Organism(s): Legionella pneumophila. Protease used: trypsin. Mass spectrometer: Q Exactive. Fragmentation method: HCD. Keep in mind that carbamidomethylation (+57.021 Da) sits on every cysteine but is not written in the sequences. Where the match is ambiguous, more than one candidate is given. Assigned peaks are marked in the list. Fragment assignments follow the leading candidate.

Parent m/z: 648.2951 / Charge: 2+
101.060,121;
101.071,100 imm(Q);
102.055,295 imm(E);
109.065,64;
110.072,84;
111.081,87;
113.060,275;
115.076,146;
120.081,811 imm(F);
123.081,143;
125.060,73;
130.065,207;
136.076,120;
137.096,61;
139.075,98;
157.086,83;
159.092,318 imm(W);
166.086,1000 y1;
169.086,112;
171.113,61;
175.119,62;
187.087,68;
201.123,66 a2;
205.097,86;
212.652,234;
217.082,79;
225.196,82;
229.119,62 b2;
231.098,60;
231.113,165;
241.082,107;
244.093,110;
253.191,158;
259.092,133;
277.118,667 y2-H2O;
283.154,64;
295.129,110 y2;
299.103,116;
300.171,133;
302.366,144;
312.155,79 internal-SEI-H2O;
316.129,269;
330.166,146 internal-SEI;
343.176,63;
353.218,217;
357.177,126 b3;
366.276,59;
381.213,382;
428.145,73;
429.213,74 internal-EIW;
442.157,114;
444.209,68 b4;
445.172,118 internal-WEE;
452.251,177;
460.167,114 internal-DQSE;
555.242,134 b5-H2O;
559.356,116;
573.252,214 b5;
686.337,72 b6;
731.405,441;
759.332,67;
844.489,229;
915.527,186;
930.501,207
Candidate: IDQSEIWEEF
Confidence: secure
Mods: none
Elemental formula: C59H82N12O21
Calculated mass: 1294.5717 Da
Precursor error: +3.0 ppm
Backbone bonds with an ion: 7 of 9
Observed mass: 1294.576 Da
Order taken from the database: I1-D2, W7-E8